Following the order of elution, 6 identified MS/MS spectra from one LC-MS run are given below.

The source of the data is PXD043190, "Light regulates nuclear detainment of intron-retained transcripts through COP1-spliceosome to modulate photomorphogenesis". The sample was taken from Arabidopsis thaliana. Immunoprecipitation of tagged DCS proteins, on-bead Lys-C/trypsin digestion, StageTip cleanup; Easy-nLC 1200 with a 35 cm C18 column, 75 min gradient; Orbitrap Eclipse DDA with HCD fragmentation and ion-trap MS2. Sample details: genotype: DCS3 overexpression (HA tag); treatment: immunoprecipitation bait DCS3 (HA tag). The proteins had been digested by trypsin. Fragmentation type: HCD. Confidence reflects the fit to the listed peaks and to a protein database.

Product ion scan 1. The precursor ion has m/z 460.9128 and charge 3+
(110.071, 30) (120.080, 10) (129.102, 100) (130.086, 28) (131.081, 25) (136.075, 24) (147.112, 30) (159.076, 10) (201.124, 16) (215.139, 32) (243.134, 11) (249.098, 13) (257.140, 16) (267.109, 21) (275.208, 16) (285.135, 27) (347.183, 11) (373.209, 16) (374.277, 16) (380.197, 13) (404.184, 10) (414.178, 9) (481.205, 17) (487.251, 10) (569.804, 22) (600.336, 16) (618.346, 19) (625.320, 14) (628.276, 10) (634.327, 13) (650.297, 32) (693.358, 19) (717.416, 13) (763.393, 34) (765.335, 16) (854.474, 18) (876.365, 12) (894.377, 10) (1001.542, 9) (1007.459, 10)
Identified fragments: y1-H2O (129.102) | b6 (763.393) | a2 (215.139) | y1 (147.112) | imm H (110.071) | y1-NH3 (130.086) | internal HF (285.135) | y9^2 (569.804) | internal EH (267.109) | y5 (618.346) | y7 (854.474) | internal HVED (481.205) | y3 (374.277) | internal HF-CO (257.140) | y2 (275.208) | y5-H2O (600.336) | y10-H2O^2 (625.320) | y6 (717.416) | b3 (380.197) | internal EH-H2O (249.098) | y10^2 (634.327) | b2 (243.134) | imm F (120.080) | b8 (1007.459) | internal EHF (414.178) | y8 (1001.542)
Possible sequences:
1. IEHFHVEDVKK [99%]

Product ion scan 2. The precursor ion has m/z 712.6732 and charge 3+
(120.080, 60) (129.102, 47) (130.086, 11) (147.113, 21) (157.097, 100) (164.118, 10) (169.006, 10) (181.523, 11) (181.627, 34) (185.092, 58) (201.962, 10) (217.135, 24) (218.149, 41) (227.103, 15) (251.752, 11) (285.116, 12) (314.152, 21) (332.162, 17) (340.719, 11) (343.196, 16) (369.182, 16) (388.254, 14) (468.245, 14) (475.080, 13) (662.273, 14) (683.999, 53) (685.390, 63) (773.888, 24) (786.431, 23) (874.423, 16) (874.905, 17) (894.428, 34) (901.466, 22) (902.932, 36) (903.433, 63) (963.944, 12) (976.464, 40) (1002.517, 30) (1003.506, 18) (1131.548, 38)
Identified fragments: a2 (157.097) | y7 (685.390) | y18^2+i (903.433) | imm F (120.080) | b2 (185.092) | y1-H2O (129.102) | y2 (218.149) | y19^2 (976.464) | y11 (1131.548) | y18^2 (902.932) | y18-NH3^2 (894.428) | y10 (1002.517) | y8 (786.431) | y9 (901.466) | b3-H2O (314.152) | y1 (147.113) | b3 (332.162) | y17^2 (874.423) | y7^2 (343.196) | internal PE (227.103) | b7 (662.273) | internal PEAAV (468.245) | y4 (388.254) | y1-NH3 (130.086)
Possible sequences:
1. SPFGSDASQKETDTPEAAVAK [99%]

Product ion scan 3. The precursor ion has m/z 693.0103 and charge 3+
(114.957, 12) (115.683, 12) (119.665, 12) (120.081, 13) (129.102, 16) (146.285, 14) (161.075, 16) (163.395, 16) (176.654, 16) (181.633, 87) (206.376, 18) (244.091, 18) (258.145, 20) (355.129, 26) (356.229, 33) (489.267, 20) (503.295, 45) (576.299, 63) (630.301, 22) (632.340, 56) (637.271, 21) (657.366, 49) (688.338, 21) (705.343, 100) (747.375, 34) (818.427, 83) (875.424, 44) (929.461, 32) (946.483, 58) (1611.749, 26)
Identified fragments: y6 (705.343) | y7 (818.427) | y5 (576.299) | y8 (946.483) | b5 (632.340) | b4 (503.295) | b7 (875.424) | b6 (747.375) | b3 (356.229) | y8-NH3 (929.461) | b10^2 (630.301) | y4 (489.267) | y2-H2O (258.145) | internal DQ (244.091) | y1-H2O (129.102) | imm F (120.081)
Possible sequences:
1. KNLFEDQQQQLESNVEK [99%]

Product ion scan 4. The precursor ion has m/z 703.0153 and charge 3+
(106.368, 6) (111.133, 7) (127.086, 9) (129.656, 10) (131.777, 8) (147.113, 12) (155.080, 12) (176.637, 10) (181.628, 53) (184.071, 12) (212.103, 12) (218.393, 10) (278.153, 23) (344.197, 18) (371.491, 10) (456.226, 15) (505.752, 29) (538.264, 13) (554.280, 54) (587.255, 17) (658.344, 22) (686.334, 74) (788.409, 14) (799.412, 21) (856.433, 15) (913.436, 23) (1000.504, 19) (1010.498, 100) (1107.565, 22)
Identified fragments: y9 (1010.498) | b6 (686.334) | y10^2 (554.280) | y9^2 (505.752) | y8 (913.436) | y2 (278.153) | y10 (1107.565) | b7 (799.412) | b10 (1000.504) | internal PFV (344.197) | b5 (587.255) | b8 (856.433) | internal PNPF (456.226) | internal GP (155.080) | internal PN (212.103) | y1 (147.113) | internal GP-CO (127.086)
Possible sequences:
1. MPNPFVIGSGPPGTNYTVMK [90%]

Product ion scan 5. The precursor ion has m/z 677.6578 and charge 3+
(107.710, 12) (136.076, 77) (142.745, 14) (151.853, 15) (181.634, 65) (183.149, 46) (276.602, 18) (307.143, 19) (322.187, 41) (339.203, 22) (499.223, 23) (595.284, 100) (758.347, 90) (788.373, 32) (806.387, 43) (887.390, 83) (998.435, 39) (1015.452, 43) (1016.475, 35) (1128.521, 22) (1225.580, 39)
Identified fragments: y5 (595.284) | y6 (758.347) | y7 (887.390) | imm Y (136.076) | b9 (806.387) | y8 (1015.452) | y2 (322.187) | y8-NH3 (998.435) | y10 (1225.580) | b9-H2O (788.373) | y8-H2O^2 (499.223) | y9 (1128.521) | internal PIQ (339.203)
Possible sequences:
1. GGGYGPGFIPIQEYGSEFR [90%]

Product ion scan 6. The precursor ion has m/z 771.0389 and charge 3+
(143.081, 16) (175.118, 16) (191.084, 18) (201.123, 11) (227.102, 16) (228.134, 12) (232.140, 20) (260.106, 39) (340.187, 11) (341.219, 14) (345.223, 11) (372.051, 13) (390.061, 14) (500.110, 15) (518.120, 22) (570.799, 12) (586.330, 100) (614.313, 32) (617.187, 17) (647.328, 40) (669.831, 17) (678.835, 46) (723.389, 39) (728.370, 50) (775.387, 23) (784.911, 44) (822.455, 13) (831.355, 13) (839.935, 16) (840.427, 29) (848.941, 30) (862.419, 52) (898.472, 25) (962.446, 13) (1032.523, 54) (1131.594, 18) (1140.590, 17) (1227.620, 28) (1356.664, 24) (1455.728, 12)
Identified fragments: y10 (1032.523) | y8 (862.419) | y6 (647.328) | y7 (775.387) | y2 (232.140) | a2 (191.084) | y11 (1131.594) | y1 (175.118) | internal PEL (340.187) | y3 (345.223)
Possible sequences:
1. SMPELSDGYSIVGLSQGNMIGR [90%]